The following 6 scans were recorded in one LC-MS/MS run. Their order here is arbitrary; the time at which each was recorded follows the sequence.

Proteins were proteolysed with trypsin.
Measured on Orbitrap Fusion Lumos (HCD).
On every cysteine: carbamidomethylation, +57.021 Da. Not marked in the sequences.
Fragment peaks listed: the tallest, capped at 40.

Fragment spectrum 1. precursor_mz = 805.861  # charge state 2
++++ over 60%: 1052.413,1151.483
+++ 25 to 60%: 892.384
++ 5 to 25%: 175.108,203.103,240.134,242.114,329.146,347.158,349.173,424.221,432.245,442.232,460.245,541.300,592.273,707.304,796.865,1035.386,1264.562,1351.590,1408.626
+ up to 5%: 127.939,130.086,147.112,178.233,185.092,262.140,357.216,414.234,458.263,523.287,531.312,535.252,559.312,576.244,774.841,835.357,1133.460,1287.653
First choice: TTGSIVCGQDGWSDK
Confidence in the match: 99%
Explained peaks:
mz,ion
147.112,y1
262.140,y2
349.173,y3
535.252,y4
592.273,y5
707.304,y6
835.357,y7
892.384,y8
1052.413,y9
1151.483,y10
576.244,y10++
1264.562,y11
1351.590,y12
1408.626,y13
203.103,b2
347.158,b4
460.245,b5
559.312,b6
130.086,y1-NH3
1035.386,y9-NH3
1133.460,y10-H2O
185.092,b2-H2O
242.114,b3-H2O
329.146,b4-H2O
442.232,b5-H2O
541.300,b6-H2O
175.108,a2
432.245,a5
531.312,a6
796.865,parent-H2O++
357.216,internal GSIV
Retention time: 46.5 min

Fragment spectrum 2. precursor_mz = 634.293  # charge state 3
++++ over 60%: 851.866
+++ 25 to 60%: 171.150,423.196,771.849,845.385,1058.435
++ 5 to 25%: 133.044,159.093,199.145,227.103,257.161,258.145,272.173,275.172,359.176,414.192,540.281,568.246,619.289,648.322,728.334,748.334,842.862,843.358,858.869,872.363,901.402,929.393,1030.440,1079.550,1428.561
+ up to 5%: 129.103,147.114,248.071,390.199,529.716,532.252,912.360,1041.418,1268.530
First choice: VVCSCTDGYRLAEDQK
Confidence in the match: 99%
Explained peaks:
mz,ion
147.114,y1
275.172,y2
390.199,y3
1079.550,y9
540.281,y9++
648.322,y11++
728.334,y12++
771.849,y13++
851.866,y14++
568.246,y14+++
901.402,y15++
199.145,b2
359.176,b3
129.103,y1-H2O
257.161,y2-H2O
258.145,y2-NH3
842.862,y14-H2O++
843.358,y14-NH3++
171.150,a2
248.071,internal CS
133.044,C(cam) immonium
Retention time: 37.7 min

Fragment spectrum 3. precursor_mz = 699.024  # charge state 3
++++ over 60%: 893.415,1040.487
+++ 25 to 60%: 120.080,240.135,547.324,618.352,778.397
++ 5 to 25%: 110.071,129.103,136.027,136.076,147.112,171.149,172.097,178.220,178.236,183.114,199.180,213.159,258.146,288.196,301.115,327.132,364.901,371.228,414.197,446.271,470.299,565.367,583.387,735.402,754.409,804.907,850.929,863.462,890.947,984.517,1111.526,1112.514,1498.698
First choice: GTVIVLGAGDTAFDCATSALR
Confidence in the match: 99%
Explained peaks:
mz,ion
446.271,y4
547.324,y5
618.352,y6
778.397,y7
893.415,y8
1040.487,y9
1111.526,y10
258.146,b3
371.228,b4
470.299,b5
583.387,b6
984.517,b11
240.135,b3-H2O
565.367,b6-H2O
213.159,internal VI
301.115,internal GAGD
120.080,F immonium
Retention time: 84.3 min

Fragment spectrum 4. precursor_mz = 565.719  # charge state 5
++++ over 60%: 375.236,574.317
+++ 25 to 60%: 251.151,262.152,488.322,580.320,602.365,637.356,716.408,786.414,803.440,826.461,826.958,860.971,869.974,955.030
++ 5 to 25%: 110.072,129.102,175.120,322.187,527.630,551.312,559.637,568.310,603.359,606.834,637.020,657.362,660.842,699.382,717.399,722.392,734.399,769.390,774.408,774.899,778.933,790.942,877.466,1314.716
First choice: LHALAAHTFLHTPGLASLGLSNNLLSR
Confidence in the match: 99%
Explained peaks:
mz,ion
175.120,y1
262.152,y2
375.236,y3
488.322,y4
602.365,y5
716.408,y6
803.440,y7
251.151,b2
322.187,b3
606.834,b11++
657.362,b12++
734.399,b14++
790.942,b15++
527.630,b15+++
826.461,b16++
551.312,b16+++
869.974,b17++
580.320,b17+++
955.030,b19++
637.020,b19+++
699.382,y6-NH3
786.414,y7-NH3
860.971,b17-H2O++
110.072,H immonium
637.356,b19+++ iso1
826.958,b16++ iso1
Retention time: 82.8 min

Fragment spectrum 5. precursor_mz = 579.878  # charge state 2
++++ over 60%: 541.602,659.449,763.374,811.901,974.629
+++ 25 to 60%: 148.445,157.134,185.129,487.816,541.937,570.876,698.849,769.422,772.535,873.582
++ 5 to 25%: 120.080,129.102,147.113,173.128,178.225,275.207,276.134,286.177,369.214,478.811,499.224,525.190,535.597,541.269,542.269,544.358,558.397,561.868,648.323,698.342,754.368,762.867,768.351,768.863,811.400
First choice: ALTTITALVKK
Confidence in the match: 99%
Explained peaks:
mz,ion
147.113,y1
275.207,y2
558.397,y5
659.449,y6
772.535,y7
873.582,y8
974.629,y9
487.816,y9++
544.358,y10++
185.129,b2
286.177,b3
129.102,y1-H2O
478.811,y9-H2O++
369.214,b4-H2O
157.134,a2
570.876,parent-H2O++
Retention time: 59.0 min

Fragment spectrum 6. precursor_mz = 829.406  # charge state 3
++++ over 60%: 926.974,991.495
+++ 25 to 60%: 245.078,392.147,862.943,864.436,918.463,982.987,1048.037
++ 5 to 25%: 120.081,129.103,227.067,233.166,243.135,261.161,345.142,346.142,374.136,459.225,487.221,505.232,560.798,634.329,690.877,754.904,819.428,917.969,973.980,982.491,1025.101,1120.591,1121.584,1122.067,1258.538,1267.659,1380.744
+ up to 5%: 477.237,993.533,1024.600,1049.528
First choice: EDFLEQSEQLFGAKPMSLTGMK
Confidence in the match: 99%
Explained peaks:
mz,ion
864.436,y8
1120.591,y11
560.798,y11++
1267.659,y12
634.329,y12++
1380.744,y13
690.877,y13++
754.904,y14++
819.428,y15++
862.943,y16++
926.974,y17++
991.495,y18++
1048.037,y19++
245.078,b2
392.147,b3
505.232,b4
129.103,y1-H2O
917.969,y17-H2O++
918.463,y17-NH3++
982.491,y18-H2O++
982.987,y18-NH3++
227.067,b2-H2O
374.136,b3-H2O
487.221,b4-H2O
477.237,a4
233.166,internal FL-CO
243.135,internal LE
261.161,internal FL
345.142,internal EQS
120.081,F immonium
Retention time: 90.1 min